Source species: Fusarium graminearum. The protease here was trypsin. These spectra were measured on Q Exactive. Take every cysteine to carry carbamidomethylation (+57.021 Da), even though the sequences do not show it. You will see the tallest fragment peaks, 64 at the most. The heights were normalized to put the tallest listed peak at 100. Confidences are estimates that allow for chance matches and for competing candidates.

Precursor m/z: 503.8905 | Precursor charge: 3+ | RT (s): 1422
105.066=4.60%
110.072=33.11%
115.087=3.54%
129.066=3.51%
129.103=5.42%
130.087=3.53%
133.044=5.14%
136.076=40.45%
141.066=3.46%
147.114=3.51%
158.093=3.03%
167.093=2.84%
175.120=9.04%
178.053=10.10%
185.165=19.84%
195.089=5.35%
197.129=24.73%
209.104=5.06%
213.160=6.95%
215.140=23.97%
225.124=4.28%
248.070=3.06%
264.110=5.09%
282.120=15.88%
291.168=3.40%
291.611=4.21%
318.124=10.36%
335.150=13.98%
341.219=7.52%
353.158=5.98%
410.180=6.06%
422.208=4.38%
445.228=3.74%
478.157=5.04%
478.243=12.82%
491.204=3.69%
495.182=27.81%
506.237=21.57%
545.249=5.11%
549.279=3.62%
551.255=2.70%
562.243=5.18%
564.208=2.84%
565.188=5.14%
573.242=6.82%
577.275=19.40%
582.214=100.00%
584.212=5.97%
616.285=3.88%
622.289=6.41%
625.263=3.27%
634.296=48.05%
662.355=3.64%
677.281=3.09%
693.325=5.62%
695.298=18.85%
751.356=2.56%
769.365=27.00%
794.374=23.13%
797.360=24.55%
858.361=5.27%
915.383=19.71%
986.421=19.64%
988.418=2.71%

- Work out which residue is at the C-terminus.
  It is arginine (R).

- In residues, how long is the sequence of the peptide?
  Residues: 13.

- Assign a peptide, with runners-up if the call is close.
  ELSGHAGYLSCCR
Assignment confidence: 99%

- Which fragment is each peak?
  110.07 = Imm-H | 129.07 = internal-AG | 133.04 = Imm-C(cam) | 136.08 = Imm-Y | 158.09 = y1-NH3 | 167.09 = internal-GH-CO | 175.12 = y1 | 195.09 = internal-GH | 209.10 = internal-HA | 215.14 = a2 | 225.12 = b2-H2O | 248.07 = internal-SC | 264.11 = internal-SGH-H2O | 282.12 = internal-SGH | 291.61 = y4^2 | 318.12 = y2-NH3 | 335.15 = y2 | 353.16 = internal-SGHA | 478.16 = y3-NH3 | 495.18 = y3 | 506.24 = b5-H2O | 562.24 = y9^2 | 564.21 = y4-H2O | 565.19 = y4-NH3 | 577.28 = b6-H2O | 582.21 = y4 | 625.26 = y11-H2O^2 | 634.30 = b7-H2O | 695.30 = y5 | 797.36 = b8-H2O | 858.36 = y6 | 915.38 = y7 | 986.42 = y8